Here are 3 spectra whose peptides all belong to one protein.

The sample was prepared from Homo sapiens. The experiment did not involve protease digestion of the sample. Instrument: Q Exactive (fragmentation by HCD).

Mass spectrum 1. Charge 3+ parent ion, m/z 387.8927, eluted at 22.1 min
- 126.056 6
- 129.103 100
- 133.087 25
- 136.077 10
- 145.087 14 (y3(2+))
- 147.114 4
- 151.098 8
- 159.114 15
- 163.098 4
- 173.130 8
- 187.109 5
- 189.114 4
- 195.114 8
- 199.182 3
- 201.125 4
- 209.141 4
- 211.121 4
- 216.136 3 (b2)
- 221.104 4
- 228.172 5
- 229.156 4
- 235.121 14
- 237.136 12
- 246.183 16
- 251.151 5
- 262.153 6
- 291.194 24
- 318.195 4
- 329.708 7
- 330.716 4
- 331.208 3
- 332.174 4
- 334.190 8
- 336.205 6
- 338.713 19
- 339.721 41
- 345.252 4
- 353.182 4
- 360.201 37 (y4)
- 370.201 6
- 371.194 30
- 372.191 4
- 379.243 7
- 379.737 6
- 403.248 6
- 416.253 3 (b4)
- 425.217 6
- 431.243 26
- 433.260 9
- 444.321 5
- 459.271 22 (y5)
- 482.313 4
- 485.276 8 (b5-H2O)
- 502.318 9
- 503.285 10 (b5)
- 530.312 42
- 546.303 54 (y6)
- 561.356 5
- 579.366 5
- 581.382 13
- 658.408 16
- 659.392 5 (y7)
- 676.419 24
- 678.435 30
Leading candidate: SKSISISVARGG
Posterior probability: 99%

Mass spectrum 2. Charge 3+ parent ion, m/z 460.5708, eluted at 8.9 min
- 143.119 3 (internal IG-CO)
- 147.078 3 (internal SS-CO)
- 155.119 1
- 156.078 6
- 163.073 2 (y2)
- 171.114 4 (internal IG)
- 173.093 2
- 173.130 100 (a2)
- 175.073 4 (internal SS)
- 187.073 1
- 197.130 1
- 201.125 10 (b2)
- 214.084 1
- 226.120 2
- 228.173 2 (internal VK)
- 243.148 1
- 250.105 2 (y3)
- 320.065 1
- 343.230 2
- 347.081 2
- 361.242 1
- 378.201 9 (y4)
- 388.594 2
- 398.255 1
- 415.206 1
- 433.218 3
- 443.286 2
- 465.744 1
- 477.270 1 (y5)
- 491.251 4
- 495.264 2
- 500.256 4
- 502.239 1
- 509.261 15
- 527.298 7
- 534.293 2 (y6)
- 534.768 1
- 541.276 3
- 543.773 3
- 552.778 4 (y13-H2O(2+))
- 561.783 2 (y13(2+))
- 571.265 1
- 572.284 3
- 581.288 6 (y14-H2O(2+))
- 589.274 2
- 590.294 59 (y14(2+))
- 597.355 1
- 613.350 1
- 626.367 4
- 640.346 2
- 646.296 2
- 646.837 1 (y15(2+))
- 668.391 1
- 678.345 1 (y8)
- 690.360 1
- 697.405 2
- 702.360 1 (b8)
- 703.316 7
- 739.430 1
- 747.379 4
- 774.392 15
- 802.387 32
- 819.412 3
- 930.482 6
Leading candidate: SIGGRGSSSGGVKSSG
Posterior probability: 99%

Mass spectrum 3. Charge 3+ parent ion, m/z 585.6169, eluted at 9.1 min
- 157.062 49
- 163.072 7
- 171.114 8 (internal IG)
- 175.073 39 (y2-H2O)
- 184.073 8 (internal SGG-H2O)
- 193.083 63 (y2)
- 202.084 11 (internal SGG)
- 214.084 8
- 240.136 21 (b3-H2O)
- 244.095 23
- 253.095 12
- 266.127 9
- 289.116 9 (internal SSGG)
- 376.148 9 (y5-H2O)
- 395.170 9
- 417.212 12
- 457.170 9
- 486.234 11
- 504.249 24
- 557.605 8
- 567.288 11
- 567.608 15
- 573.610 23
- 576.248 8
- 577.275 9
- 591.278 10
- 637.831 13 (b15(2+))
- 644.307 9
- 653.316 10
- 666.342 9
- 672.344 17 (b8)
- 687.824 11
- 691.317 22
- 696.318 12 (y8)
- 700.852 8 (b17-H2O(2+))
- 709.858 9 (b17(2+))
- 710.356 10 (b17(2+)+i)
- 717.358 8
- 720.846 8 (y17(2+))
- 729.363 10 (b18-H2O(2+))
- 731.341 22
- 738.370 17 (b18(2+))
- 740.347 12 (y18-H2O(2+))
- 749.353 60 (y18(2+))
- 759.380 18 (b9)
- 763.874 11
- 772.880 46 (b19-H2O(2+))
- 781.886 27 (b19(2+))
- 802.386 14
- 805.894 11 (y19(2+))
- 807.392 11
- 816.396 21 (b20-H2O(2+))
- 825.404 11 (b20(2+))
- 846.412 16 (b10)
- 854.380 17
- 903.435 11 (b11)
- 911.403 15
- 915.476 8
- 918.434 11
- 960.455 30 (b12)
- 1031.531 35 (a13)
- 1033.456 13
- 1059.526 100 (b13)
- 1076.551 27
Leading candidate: GSIGGRGSSSGGVKSSGGSSS
Posterior probability: 99%

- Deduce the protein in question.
  Keratin, type II cytoskeletal 1 (KRT1, P04264).

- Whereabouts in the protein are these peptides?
  SKSISISVARGG (73-84), GSIGGRGSSSGGVKSSGGSSS (611-631), SIGGRGSSSGGVKSSG (612-627).

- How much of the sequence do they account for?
  That is 33 of 644 residues, so 5%.